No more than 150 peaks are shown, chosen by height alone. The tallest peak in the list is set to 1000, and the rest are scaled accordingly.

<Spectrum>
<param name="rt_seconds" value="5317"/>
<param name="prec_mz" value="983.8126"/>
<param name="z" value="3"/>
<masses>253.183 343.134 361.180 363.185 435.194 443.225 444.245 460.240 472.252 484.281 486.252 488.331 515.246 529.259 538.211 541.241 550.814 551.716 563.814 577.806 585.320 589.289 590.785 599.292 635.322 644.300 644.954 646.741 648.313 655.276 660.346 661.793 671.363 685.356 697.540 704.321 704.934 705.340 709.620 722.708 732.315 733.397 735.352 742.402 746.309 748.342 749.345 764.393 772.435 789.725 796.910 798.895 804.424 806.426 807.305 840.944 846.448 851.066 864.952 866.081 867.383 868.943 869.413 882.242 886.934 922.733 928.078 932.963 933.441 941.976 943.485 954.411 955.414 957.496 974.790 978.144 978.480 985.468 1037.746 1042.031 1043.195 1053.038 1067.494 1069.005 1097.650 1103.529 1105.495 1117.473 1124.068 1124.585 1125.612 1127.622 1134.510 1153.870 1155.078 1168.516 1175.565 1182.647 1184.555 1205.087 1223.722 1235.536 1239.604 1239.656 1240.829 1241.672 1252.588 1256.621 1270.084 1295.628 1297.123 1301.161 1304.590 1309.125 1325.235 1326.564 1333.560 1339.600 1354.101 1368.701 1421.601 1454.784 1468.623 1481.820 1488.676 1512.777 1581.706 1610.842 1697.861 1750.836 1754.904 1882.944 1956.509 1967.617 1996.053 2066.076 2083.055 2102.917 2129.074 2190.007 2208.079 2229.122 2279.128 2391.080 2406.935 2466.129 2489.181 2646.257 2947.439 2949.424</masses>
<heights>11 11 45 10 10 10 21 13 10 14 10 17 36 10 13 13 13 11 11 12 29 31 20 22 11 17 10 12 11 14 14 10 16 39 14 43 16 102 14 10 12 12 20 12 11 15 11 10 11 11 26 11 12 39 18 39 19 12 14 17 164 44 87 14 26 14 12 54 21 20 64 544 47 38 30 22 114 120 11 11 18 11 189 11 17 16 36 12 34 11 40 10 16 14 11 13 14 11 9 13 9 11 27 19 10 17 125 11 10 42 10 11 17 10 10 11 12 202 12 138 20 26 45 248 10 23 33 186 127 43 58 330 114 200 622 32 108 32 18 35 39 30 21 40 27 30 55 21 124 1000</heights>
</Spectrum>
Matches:
  VDSGILRPSTVNELESGQISYDEVGER | very high
Precursor mass error: -6.9 ppm; Bonds covered: 17 of 26; Observed mass: 2948.416 Da; Peptide ends: one end was not made by the enzyme
Identified fragments:
361.180,y3
460.240,y4
589.289,y5
704.321,y6
867.383,y7
954.411,y8
1067.494,y9
1252.588,y11
1339.600,y12
1468.623,y13
1581.706,y14
1239.604,y22^2
585.320,b6
1125.612,b11
1239.656,b12
1368.701,b13
1610.842,b15
1697.861,b16
1754.904,b17
1882.944,b18
941.976,b18^2
1996.053,b19
2083.055,b20
1042.031,b20^2
2646.257,b25
443.225,y4-NH3
1235.536,y11-NH3
661.793,y12-NH3^2
796.910,b15-H2O^2
868.943,b17-H2O^2
932.963,b18-H2O^2
2229.122,b21-NH3
978.144,prec-NH3^3
2949.424,prec
955.414,y8 iso1

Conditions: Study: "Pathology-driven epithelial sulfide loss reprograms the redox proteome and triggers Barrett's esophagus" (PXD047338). The sample was sourced from Homo sapiens. Conditions of this sample: material: esophageal biopsy. The peptides result from digestion with trypsin. Analysis was carried out on timsTOF Pro 2.